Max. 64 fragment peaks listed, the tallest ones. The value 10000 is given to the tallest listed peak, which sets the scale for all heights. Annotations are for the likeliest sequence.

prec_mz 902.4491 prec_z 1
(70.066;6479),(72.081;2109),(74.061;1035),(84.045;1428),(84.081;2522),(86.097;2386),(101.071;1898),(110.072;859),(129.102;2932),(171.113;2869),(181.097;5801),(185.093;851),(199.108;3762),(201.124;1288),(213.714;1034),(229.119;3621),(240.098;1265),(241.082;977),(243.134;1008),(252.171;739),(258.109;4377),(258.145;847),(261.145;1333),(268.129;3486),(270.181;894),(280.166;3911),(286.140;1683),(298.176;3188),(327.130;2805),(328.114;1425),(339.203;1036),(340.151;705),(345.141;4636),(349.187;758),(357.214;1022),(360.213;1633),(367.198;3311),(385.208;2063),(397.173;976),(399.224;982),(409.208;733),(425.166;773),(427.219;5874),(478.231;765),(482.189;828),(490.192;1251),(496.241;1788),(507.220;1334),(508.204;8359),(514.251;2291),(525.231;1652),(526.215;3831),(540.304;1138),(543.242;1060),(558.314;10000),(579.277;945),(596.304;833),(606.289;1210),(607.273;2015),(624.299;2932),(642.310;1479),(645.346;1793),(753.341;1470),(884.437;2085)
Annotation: y2 +EL (261.145); y3 +V (360.213); y5 +PT (558.314); y6 +S (645.346); b2 +QE (258.109); b3 +S (345.141); b5 +PT (543.242); b6 +V (642.310); y2-H2O (243.134); y5-H2O (540.304); b4-NH3 (425.166); b5-H2O (525.231); b5-NH3 (526.215); b6-H2O (624.299); b7-H2O (753.341); a1 (101.071); precursor-H2O (884.437); internal SPT-H2O (268.129); internal PTV-H2O (280.166); internal SPT (286.140); internal PTV (298.176); internal SPTV (385.208); internal PTVE (427.219); imm P (70.066); imm V (72.081); imm T (74.061); imm E-H2O (84.045); imm L/I (86.097)
Assignment: QESPTVEL
Confidence in the match: 99%
Mods: none; Formula: C38H63N9O16; Monoisotopic mass: 901.4393 Da; Precursor mass error: +2.8 ppm; Bonds covered: 4 of 7; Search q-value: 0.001; Protein: Centrosomal protein of 57 kDa (CEP57, Q86XR8); Position in protein: 386-393; Taxon: Homo sapiens; Observed mass: 901.442 Da; Order taken from the database: Q1-E2, P4-T5, E7-L8

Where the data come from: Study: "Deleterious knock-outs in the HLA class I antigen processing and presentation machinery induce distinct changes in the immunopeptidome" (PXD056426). In terms of species, the sample is from Homo sapiens. Recorded for this sample: strain: HAP1; material: cultured cells; extract: HLA class I immunopeptides (W6/32 immunoprecipitation). Protease: none. Instrument: Q Exactive HF (fragmentation by HCD).